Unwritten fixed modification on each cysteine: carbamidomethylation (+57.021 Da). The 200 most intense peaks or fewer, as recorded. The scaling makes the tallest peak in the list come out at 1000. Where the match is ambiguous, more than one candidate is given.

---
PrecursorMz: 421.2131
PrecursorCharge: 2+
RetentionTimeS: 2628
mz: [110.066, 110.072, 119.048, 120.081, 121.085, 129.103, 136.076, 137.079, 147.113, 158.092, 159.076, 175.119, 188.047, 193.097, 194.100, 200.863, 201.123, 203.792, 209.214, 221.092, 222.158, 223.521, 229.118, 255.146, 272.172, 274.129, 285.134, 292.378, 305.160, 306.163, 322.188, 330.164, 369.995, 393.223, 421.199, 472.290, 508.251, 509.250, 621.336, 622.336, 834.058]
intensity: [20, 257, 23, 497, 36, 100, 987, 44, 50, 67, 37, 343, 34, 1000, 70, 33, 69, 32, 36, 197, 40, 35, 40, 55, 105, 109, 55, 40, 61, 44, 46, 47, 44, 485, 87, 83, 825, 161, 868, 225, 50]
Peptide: GYLDAFR (99%)
Modifications: none
Formula: C39H56N10O11
Calculated mass: 840.4130 Da
Bonds covered: 5 of 6
Protein: 1-acylglycerol-3-phosphate O-acyltransferase PNPLA3 (PNPLA3, Q9NST1)
Organism: Homo sapiens
Measured neutral mass: 840.412 Da
Order not fixed by the main ion series: G1-Y2
Annotated peaks:
ion	m/z
y1	175.119
y2	322.188
y3	393.223
y4	508.251
y5	621.336
b2	221.092
y1-17	158.092
y2-17	305.160
a2	193.097
int. LD-28	201.123
int. LD	229.118
immonium F	120.081
immonium Y	136.076
immonium F isotope	121.085
immonium Y isotope	137.079
a2 isotope	194.100
y4 isotope	509.250
y5 isotope	622.336

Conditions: The sample was obtained from Homo sapiens. The peptides come from proteins digested with trypsin. How were the ions fragmented? By HCD.